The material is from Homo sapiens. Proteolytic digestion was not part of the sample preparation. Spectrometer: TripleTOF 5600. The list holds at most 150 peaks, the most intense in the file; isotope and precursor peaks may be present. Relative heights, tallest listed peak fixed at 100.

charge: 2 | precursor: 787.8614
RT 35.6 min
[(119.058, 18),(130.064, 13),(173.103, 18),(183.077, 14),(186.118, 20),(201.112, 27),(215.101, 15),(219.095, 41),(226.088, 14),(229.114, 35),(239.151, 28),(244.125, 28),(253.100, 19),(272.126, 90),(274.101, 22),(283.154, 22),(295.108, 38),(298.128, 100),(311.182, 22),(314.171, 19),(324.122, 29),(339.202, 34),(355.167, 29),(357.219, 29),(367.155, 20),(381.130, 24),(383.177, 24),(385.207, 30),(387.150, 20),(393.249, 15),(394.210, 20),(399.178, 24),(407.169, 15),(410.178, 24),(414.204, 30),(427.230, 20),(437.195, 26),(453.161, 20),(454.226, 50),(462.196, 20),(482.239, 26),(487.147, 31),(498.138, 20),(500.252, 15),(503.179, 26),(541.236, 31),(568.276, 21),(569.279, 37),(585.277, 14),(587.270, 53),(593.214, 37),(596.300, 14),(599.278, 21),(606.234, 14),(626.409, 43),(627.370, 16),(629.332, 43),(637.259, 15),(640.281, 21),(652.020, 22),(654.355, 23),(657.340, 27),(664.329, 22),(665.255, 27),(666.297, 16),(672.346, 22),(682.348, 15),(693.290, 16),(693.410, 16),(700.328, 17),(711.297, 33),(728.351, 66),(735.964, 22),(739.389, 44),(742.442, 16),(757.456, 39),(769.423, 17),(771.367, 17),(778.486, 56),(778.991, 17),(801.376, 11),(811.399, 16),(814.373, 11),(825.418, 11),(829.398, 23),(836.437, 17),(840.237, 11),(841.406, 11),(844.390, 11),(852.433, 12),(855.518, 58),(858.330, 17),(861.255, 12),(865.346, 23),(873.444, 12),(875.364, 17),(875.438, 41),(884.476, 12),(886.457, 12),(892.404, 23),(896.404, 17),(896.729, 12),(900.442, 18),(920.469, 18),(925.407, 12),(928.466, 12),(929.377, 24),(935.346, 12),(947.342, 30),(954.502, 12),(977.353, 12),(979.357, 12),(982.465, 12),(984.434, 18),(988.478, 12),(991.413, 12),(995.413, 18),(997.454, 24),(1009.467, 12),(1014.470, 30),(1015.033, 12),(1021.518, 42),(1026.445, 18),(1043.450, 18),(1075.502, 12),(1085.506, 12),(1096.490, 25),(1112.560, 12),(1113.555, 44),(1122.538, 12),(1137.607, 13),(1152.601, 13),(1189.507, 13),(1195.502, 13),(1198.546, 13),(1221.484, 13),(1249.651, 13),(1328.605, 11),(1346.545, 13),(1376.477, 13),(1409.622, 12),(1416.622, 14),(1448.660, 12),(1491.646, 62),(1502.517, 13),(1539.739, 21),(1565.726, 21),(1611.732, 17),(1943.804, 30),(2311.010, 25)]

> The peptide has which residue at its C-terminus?
Glutamate, E.

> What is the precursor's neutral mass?
The expression (m/z − 1.00728) × 2 evaluates to 1573.708 Da.

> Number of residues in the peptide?
Length: 15 residues.

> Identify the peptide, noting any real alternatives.
GDVIDSIEANVENAE - near certain, 99%

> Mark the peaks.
[(219.095, "y2"), (244.125, "a3"), (272.126, "b3"), (385.207, "b4"), (587.270, "b6"), (682.348, "b7-H2O"), (811.399, "b8-H2O"), (829.398, "b8"), (875.364, "y8"), (900.442, "b9"), (988.478, "y9"), (997.454, "b10-NH3"), (1014.470, "b10"), (1075.502, "y10"), (1113.555, "b11")]

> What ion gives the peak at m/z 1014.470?
mz=1014.470; ion=b10; description=the first 10 residues (GDVIDSIEAN), charge 1+

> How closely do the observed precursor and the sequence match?
Theoretical m/z = 787.8627, thus error = -1.6 ppm.